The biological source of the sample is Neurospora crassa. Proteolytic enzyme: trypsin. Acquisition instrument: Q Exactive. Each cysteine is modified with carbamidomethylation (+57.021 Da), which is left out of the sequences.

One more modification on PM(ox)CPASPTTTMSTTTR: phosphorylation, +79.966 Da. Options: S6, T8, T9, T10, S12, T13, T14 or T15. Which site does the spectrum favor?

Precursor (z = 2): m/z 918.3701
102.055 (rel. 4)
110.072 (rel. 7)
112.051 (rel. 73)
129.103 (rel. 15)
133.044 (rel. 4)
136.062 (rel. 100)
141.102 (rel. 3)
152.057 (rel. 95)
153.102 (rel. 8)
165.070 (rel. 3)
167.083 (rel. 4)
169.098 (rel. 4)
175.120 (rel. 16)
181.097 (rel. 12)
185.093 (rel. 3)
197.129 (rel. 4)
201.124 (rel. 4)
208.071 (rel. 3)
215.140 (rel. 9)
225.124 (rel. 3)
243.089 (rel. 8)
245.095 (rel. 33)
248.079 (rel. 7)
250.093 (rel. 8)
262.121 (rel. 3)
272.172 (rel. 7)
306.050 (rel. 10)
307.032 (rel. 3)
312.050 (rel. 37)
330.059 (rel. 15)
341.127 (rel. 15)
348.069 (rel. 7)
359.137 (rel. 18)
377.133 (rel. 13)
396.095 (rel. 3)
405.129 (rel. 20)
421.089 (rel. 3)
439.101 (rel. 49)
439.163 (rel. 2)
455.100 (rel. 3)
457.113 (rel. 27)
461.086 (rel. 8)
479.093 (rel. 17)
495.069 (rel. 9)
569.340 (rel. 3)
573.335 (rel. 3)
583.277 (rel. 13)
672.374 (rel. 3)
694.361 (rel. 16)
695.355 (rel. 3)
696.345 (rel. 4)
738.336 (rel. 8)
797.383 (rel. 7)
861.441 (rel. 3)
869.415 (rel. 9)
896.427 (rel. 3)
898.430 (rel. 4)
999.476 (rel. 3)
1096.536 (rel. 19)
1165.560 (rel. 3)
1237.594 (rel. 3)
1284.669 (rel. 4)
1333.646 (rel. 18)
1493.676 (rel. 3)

Take y9+ at 999.476 and y10+ at 1096.536: this evidence fits S6 and not T8. S6 fits y8+ at 898.430, y9+ at 999.476 and y10+ at 1096.536; the alternative, T9, fails to. S6 accounts for y7+ at 797.383, y8+ at 898.430 and y10+ at 1096.536, which T10 cannot do. S6 is the modified position, so the peptide reads PM(ox)CPAS(ph)PTTTMSTTTR.

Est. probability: 99%
Fragment annotation: 175.120 y1+, 696.345 y6+, 797.383 y7+, 898.430 y8+, 999.476 y9+, 1096.536 y10+, 245.095 b2+, 405.129 b3+, 1165.560 y11-H3PO4+, 583.277 y11-H3PO4++, 1333.646 y13-H3PO4+, 1493.676 y14-H3PO4+, 181.097 b2-CH4SO+, 341.127 b3-CH4SO+, 377.133 a3+, 133.044 imm(C(cam))